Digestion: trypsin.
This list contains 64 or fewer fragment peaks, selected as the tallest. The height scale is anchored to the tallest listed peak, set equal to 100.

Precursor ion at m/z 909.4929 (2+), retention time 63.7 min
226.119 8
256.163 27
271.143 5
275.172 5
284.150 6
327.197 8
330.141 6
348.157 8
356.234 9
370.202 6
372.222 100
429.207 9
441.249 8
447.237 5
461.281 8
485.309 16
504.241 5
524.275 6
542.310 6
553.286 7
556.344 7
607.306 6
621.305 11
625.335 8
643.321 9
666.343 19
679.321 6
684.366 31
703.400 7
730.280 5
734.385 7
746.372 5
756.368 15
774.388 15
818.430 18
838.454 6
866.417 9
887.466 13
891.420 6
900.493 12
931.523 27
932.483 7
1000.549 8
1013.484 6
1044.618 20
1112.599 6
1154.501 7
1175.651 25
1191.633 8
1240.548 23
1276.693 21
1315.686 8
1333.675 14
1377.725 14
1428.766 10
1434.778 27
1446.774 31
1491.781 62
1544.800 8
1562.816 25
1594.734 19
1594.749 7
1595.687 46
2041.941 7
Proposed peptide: AALAGGTTMIIDFAIPQK (secure, 99%)
Precursor error: -2.5 ppm
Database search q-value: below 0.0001
Order not shown by the fragments: D12-F13, Q17-K18
Annotation:
y2 +QK: 275.17
y3 +P: 372.22
y4 +I: 485.31
y5 +A: 556.34
y7 +DF: 818.43
y8 +I: 931.52
y9 +I: 1044.62
y10 +M: 1175.65
y11 +T: 1276.69
y12 +T: 1377.73
y13 +G: 1434.78
y14 +G: 1491.78
y15 +A: 1562.82
y16^2 +L: 838.45
b3 +AAL: 256.16
b4 +A: 327.20
b6 +GG: 441.25
b9 +TTM: 774.39
b10 +I: 887.47
b11 +I: 1000.55
b14 +DFA: 1333.68
b15 +I: 1446.77
y15-H2O: 1544.80
b7-H2O: 524.28
b8-H2O: 625.34
b9-H2O: 756.37
b14-H2O: 1315.69
b15-H2O: 1428.77
parent-H2O^2: 900.49
internal-PQ: 226.12